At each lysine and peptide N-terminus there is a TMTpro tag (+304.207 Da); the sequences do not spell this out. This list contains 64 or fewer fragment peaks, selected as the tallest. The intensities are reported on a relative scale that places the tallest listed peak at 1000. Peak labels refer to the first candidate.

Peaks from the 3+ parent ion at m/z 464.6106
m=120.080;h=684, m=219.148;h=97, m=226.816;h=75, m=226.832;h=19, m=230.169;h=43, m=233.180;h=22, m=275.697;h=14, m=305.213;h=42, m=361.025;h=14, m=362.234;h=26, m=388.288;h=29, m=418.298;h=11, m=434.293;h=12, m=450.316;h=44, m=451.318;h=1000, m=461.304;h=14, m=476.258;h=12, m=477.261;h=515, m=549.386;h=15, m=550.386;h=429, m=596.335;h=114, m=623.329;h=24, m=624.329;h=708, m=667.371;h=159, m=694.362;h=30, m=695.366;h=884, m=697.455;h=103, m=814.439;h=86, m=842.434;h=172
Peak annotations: imm F at 120.080; y2 2+ at 275.697; tag ion at 305.213; b1 at 362.234; y1-NH3 at 434.293; y1 at 451.318; b2 at 477.261; y2 at 550.386; a3 at 596.335; b3 at 624.329; a4 at 667.371; b4 at 695.366; y3 at 697.455; a5 at 814.439; b5 at 842.434
Suggested sequence: GDFAFVK
How sure: confident, 99%
Formula: C54[13C]14H104N10[15N]4O16
Error: -0.4 ppm
Bond coverage: 6 of 6
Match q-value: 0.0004
Organism: Bdellovibrio bacteriovorus
Observed mass: 1390.810 Da
Order taken from the database: none

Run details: The sample originates from Bdellovibrio bacteriovorus HD100. Recorded for this sample: strain: HD100 and K-12 MG1655; material: cell pellet; genotype: wild type; medium: Ca/HEPES buffer. The protein sample was treated with trypsin for digestion. Instrument | Orbitrap Fusion Lumos.